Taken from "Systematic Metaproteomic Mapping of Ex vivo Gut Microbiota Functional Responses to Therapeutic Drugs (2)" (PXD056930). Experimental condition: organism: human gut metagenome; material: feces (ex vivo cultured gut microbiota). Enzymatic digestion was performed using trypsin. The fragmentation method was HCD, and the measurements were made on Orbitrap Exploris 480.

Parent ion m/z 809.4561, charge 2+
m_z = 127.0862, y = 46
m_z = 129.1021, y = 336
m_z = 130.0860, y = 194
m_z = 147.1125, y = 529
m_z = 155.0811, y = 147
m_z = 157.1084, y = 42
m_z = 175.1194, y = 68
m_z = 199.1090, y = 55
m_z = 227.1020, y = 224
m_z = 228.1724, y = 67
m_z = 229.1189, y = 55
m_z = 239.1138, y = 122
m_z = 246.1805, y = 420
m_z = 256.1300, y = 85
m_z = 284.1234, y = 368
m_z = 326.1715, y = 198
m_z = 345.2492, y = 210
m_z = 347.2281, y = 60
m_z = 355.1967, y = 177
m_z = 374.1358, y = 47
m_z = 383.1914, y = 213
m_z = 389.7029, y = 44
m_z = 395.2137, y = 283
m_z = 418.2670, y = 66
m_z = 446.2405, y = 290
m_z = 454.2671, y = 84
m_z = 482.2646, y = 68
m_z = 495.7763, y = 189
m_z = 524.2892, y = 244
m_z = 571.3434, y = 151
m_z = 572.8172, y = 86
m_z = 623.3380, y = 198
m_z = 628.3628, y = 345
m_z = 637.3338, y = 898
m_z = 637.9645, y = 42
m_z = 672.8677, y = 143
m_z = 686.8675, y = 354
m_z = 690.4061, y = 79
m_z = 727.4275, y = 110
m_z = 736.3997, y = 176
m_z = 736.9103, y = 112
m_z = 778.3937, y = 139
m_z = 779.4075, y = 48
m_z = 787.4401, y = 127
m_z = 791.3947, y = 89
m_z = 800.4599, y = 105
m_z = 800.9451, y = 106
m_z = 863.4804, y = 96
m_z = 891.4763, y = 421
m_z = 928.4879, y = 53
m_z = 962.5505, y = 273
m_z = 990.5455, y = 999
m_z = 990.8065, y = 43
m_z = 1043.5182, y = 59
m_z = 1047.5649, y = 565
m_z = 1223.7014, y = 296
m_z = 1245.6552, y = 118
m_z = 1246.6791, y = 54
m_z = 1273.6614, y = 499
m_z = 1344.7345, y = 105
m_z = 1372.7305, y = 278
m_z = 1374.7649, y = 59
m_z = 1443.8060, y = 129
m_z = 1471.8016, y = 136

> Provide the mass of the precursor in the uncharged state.
Mass (neutral) 1616.898 Da, computed as (m/z − 1.00728) × 2.

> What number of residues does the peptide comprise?
16 amino acid residues.

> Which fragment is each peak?
| m/z | ion |
|---|---|
| 147.1125 | y1 +K |
| 246.1805 | y2 +V |
| 345.2492 | y3 +V |
| 571.3434 | y5 +PE |
| 628.3628 | y6 +G |
| 727.4275 | y7 +V |
| 1223.7014 | y13 |
| 690.4061 | y14++ +R |
| 239.1138 | b2 +TH |
| 395.2137 | b3 +R |
| 778.3937 | b8 |
| 389.7029 | b8++ |
| 891.4763 | b9 +L |
| 446.2405 | b9++ |
| 990.5455 | b10 +V |
| 495.7763 | b10++ |
| 1047.5649 | b11 +G |
| 524.2892 | b11++ |
| 572.8172 | b12++ +P |
| 1273.6614 | b13 +E |
| 637.3338 | b13++ |
| 1372.7305 | b14 +V |
| 686.8675 | b14++ |
| 1471.8016 | b15 +V |
| 736.3997 | b15++ |
| 129.1021 | y1-H2O |
| 130.0860 | y1-NH3 |
| 228.1724 | y2-H2O |
| 863.4804 | a9 |
| 962.5505 | a10 |
| 1344.7345 | a14 |
| 1443.8060 | a15 |
| 800.9451 | precursor-NH3++ |
| 127.0862 | int GP-CO |
| 155.0811 | int GP |
| 199.1090 | int PT |
| 227.1020 | int PE |
| 229.1189 | int EV |
| 256.1300 | int PTG |
| 284.1234 | int GPE |
| 326.1715 | int PEV |
| 383.1914 | int VGPE |

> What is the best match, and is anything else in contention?
THRPTGGALVGPEVVK [secure]